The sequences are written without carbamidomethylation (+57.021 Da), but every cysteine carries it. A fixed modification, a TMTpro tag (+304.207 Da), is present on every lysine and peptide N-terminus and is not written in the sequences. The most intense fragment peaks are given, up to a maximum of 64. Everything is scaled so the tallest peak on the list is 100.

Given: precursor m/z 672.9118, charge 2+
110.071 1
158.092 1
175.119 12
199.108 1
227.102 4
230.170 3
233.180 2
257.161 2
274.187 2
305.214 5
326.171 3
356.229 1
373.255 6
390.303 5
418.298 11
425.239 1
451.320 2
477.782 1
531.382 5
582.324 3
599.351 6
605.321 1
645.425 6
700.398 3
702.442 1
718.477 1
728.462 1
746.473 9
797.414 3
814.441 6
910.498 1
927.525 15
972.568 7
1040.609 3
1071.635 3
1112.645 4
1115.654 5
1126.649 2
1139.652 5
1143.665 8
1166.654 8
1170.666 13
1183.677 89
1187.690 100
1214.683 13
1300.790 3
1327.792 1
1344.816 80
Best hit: IINTPEVVR
Confidence in the match: 0.99
Chemical formula: C54[13C]7H106N14[15N]2O17
Theoretical neutral mass: 1343.8097 Da
Intensity explained: 43%
Bonds covered: 7 of 8
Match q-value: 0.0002
Source protein: EH domain-containing protein 1 (Ehd1, Q641Z6)
Position in protein: 243-251
Species: Rattus norvegicus
Residues whose order the peaks leave open: P5-E6
Peak annotations: precursor = 1344.82, y8 = 927.53, y1 = 175.12, b1 = 418.30, b4 = 746.47, b6 = 972.57, y7 = 814.44, y5 = 599.35, y3 = 373.26, b3 = 645.43, a1 = 390.30, cleaved tag = 305.21, b2 = 531.38, y5-NH3 = 582.32, b7 = 1071.64, y6 = 700.40, y7-NH3 = 797.41, internal PEV = 326.17, y2-NH3 = 257.16, y2 = 274.19, internal PEVV = 425.24, y1-NH3 = 158.09, b4-H2O = 728.46, a4 = 718.48, y8-NH3 = 910.50, y3-NH3 = 356.23

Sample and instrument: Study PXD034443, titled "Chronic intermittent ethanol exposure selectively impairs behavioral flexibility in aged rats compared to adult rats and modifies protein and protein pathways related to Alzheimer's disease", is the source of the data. The sample material stems from Rattus norvegicus. Conditions of this sample: material: hippocampus; time: aged (70 weeks old at start); tmt mix: ethanol gavage and water gavage rats; fraction: 17. Digested with trypsin. The spectra were recorded on Q Exactive HF.